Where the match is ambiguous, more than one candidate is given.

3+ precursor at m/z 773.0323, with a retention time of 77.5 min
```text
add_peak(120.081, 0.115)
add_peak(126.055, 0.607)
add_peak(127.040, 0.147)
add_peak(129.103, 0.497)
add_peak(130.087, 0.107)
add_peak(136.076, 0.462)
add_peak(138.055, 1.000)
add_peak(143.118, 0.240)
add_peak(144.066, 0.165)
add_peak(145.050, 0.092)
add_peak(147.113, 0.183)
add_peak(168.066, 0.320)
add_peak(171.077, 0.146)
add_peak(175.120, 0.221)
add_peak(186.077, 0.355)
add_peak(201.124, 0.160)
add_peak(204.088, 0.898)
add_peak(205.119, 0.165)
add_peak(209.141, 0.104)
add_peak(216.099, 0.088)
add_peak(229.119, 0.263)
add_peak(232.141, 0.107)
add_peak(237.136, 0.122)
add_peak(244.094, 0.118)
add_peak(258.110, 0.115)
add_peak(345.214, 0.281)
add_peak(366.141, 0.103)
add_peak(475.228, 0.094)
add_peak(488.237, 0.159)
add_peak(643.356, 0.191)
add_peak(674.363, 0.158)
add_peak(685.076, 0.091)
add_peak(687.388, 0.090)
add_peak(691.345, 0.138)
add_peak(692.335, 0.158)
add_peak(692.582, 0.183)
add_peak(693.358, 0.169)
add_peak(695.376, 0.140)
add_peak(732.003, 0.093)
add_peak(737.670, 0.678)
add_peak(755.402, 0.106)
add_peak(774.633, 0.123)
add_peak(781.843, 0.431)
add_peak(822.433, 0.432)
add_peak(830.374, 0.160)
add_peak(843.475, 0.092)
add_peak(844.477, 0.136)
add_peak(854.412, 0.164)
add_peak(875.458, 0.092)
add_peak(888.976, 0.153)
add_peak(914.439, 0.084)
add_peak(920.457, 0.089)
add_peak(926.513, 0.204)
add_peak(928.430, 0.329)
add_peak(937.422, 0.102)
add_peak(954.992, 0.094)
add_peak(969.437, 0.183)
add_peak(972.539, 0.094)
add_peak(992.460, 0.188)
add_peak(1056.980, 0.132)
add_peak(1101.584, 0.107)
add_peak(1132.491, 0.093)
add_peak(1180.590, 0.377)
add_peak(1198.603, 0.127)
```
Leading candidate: no peptide assigned
Observed mass: 2316.075 Da

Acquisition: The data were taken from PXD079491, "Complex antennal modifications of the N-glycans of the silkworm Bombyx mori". The sample was sourced from Bombyx mori. The study characterises the N-glycome and N-glycoproteome of the silkworm Bombyx mori larvae and pupae, including virus-susceptible and virus-resistant strains, and finds glucuronylated and phosphorylcholine-modified glycans. The deposited run is a HILIC-enriched tryptic glycopeptide sample used to identify which proteins carry these glycans. Conditions of this sample: extract: HILIC glycopeptide enrichment, trypsin in-solution digest. Proteins were digested with trypsin. Run on Q Exactive HF, fragmented with HCD.